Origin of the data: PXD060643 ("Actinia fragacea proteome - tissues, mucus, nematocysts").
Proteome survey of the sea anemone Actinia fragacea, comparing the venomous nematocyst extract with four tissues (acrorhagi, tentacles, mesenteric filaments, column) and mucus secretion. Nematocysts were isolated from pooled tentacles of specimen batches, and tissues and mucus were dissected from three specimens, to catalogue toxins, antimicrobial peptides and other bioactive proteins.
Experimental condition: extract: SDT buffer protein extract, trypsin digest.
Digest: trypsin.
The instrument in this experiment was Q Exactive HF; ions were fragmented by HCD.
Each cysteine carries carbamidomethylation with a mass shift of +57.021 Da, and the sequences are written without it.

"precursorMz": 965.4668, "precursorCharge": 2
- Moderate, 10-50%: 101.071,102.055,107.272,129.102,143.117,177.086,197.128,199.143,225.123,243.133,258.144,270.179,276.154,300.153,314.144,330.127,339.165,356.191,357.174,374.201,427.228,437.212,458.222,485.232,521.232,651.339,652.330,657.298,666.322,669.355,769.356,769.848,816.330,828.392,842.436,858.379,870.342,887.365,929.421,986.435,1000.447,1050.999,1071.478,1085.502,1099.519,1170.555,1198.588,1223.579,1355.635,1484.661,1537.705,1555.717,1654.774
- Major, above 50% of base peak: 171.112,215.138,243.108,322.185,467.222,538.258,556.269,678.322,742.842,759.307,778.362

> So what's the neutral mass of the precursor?
The value is 1928.919 Da, the product of (m/z − 1.00728) and 2.

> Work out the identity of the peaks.
y2 +AS at 177.086, y3 +V at 276.154, b2 +EL at 243.133, b3 +N at 357.174, b4 +Q at 485.232, b5 +A at 556.269, b6 +L at 669.355, b12 at 1355.635, b12(2+) at 678.322, b13(2+) +E at 742.842, b14 +A at 1555.717, b14(2+) at 778.362, b15 +V at 1654.774, y3-18 at 258.144, b2-18 at 225.123, b3-18 at 339.165, b4-18 at 467.222, b5-18 at 538.258, b6-18 at 651.339, b6-17 at 652.330, b14-18 at 1537.705, b14-18(2+) at 769.356, b14-17(2+) at 769.848, a1 at 102.055, a2 at 215.138, internal AV-28 at 143.117, internal AV at 171.112, internal VV at 199.143, internal NQ at 243.108, internal AVV at 270.179, internal EAV at 300.153, internal NQA at 314.144, internal EEA at 330.127, internal LNQ at 356.191, internal LNQA at 427.228, internal KEEA at 458.222, Imm-Q at 101.071

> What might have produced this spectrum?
{"ELNQALQDADKEEAVVAS": "99%"}

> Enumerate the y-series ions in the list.
y2 and y3.

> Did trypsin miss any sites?
Total missed: 1 (after K11).

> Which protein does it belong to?
Death-associated protein kinase 3-like (LOC116288077, A0A6P8H5A6, Actinia tenebrosa), residues 297 to 314.

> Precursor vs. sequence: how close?
Calc. m/z 965.4736, error -7.1 ppm.